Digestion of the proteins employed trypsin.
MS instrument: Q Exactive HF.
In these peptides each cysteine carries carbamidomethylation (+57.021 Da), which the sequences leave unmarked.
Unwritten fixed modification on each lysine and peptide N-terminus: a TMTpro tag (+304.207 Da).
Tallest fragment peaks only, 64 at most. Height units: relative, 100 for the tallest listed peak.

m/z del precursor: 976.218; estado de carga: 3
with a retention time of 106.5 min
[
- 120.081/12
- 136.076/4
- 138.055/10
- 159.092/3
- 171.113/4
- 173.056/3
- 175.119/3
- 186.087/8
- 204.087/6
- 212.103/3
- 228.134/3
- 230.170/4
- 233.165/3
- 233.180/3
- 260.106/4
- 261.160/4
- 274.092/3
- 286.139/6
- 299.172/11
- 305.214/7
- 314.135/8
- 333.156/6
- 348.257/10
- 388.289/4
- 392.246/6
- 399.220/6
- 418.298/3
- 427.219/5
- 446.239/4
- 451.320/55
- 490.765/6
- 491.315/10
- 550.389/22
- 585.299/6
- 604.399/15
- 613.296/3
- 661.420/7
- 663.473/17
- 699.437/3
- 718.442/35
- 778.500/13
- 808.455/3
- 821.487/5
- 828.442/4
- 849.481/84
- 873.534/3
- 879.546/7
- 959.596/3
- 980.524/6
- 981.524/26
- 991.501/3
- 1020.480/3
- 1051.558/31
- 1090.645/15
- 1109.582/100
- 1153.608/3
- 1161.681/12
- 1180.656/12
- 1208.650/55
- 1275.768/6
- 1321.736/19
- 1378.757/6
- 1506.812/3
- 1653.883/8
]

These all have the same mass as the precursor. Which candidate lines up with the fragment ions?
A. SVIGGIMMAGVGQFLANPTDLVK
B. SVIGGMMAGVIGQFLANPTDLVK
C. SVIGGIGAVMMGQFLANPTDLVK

B, namely SVIGGMMAGVIGQFLANPTDLVK.

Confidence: high
Annotation:
* 849.48 = b6
* 451.32 = y1
* 718.44 = b5
* 1051.56 = b8
* 550.39 = y2
* 663.47 = y3
* 604.40 = b3
* 1090.65 = y7
* 778.50 = y4
* 120.08 = imm F
* 1161.68 = y8
* 299.17 = int. IGQ
* 491.32 = b2
* 186.09 = int. GQ
* 314.14 = int. PTD
* 305.21 = tag ion
* 879.55 = y5
* 661.42 = b4
* 333.16 = int. GQF
* 392.25 = b1
* 980.52 = b7
* 427.22 = int. PTDL
* 821.49 = a6
* 446.24 = int. IGQF
* 260.11 = int. MAG
* 171.11 = int. IG
* 261.16 = int. FL
* 228.13 = int. IGG
* 233.17 = int. FL-CO
* 212.10 = int. NP
* 1153.61 = y20-NH3++